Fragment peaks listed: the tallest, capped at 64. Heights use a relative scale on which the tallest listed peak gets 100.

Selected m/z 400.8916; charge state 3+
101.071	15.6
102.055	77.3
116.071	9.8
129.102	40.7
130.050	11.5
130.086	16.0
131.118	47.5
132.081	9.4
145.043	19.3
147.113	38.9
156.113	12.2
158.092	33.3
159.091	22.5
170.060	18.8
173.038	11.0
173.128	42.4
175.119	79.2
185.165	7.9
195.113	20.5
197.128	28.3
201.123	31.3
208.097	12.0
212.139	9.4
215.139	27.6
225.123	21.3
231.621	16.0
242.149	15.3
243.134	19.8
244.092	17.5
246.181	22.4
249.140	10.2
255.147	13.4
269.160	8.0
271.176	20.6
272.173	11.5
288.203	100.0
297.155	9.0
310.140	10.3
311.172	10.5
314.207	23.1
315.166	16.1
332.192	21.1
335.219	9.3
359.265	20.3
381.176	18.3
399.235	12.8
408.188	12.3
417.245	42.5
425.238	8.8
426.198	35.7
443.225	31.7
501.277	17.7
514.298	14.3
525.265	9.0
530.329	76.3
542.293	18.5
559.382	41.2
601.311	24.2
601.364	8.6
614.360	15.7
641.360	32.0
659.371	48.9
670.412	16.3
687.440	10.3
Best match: KADQVELEIR, 99%
Formula: C51H89N15O18
Monoisotopic mass: 1199.6510 Da
Intensity explained: 44%
Bond coverage: 7 of 9
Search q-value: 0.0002
From protein: Small ribosomal subunit protein uS3 (rpsC, Q31L13)
Location: 60-69
Protein's organism: Synechococcus elongatus
Residues whose order the peaks leave open: K1-D3
Fragment ions:
y1 175.119
y2 288.203
y3 417.245
y4 530.329
y5 659.371
b3 315.166
b4 443.225
b5 542.293
y1-NH3 158.092
y2-NH3 271.176
y3-H2O 399.235
y5-H2O 641.360
b3-H2O 297.155
b4-NH3 426.198
b5-NH3 525.265
a5 514.298
Q immonium 101.071
E immonium 102.055

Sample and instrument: Species sampled: Synechococcus elongatus PCC 7942 = FACHB-805. Enzyme used for proteolysis: trypsin. Mass spectrometer used: Q Exactive.